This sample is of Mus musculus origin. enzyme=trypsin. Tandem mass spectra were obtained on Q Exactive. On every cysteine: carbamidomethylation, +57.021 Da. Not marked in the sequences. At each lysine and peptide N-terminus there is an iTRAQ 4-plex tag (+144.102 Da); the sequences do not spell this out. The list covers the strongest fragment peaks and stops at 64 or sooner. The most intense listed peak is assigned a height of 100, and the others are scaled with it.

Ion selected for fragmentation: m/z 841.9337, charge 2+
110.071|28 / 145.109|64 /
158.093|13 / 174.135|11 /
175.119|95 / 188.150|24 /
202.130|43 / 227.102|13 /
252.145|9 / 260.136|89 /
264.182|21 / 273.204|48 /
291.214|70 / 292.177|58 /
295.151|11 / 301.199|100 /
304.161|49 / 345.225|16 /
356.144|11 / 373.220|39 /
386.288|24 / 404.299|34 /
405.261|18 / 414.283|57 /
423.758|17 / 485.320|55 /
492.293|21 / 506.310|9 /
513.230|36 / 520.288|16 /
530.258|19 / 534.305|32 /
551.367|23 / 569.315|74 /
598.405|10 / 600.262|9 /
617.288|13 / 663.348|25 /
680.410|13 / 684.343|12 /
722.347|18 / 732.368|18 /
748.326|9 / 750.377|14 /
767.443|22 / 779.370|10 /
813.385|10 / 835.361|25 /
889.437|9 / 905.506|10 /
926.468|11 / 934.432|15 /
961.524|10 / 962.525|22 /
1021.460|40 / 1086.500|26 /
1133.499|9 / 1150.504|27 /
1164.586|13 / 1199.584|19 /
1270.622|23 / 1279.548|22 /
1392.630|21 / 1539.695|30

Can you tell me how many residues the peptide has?
The peptide is 12 residues long.

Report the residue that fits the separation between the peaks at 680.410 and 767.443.
That is a gap of 87.033, so it matches serine (S) (residue mass 87.032).

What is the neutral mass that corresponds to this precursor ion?
1681.853 Da, i.e. (m/z − 1.00728) × 2.

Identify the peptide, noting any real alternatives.
DLFSDGHSEFLK (99%)

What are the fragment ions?
y1	291.21
y2	404.30
y3	551.37
y4	680.41
y5	767.44
y7	961.52
b1	260.14
b2	373.22
b3	520.29
b5	722.35
b6	779.37
y1-H2O	273.20
y2-H2O	386.29
a2	345.23
a3	492.29
H immonium	110.07
whole tag	145.11

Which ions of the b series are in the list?
b1, b2, b3, b5 and b6.